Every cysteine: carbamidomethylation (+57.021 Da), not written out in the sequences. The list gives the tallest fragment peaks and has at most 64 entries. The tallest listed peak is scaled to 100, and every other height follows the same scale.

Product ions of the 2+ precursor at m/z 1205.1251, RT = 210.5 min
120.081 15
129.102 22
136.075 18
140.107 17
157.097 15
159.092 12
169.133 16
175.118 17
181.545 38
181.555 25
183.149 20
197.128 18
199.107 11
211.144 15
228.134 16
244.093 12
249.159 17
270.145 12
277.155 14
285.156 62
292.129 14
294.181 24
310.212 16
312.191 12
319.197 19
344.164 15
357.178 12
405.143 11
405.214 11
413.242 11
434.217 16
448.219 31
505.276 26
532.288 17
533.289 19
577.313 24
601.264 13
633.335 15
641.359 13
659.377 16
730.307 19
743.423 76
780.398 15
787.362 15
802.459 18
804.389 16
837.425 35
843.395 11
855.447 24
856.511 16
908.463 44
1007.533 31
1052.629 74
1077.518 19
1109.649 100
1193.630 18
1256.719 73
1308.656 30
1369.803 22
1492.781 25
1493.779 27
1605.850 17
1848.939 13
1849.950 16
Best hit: GVQYLNEIK(+56.03)DSVVAGFQWATK
ID confidence: 0.90
PTMs: propionylation on K9; Chemical formula: C111H169N27O33; Explained intensity: 39%; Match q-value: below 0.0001; Protein: Elongation factor 2 (EEF2, P13639); Residues: 668-688; Protein's organism: Homo sapiens; Order not fixed by the main ion series: G1-V2, N6-E7, S11-V12, A19-K21
Fragment annotation: 120.081 imm(F), 129.102 a2, 136.075 imm(Y), 157.097 b2, 159.092 imm(W), 228.134 internal VAG, 285.156 b3, 319.197 y3, 357.178 internal LNE, 405.214 internal QYL, 413.242 internal IK(+56.03)D, 448.219 b4, 505.276 y4, 633.335 y5, 780.398 y6, 787.362 b7-NH3, 804.389 b7, 837.425 y7, 908.463 y8, 1007.533 y9, 1193.630 y11, 1308.656 y12, 1492.781 y13, 1493.779 y13 iso1, 1605.850 y14, 1848.939 y16, 1849.950 y16 iso1

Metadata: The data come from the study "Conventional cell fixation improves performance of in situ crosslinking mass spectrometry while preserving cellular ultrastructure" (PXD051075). Species listed for the study: Escherichia coli and Homo sapiens. Sample details: strain: A549; material: cells; treatment: no fixation; dose: 1 mM labeling reagent; time: 30 min labeling; medium: Ham's F-12K with 10% FBS. Enzyme: trypsin. The measurements used Orbitrap Eclipse as the mass spectrometer and HCD for fragmentation.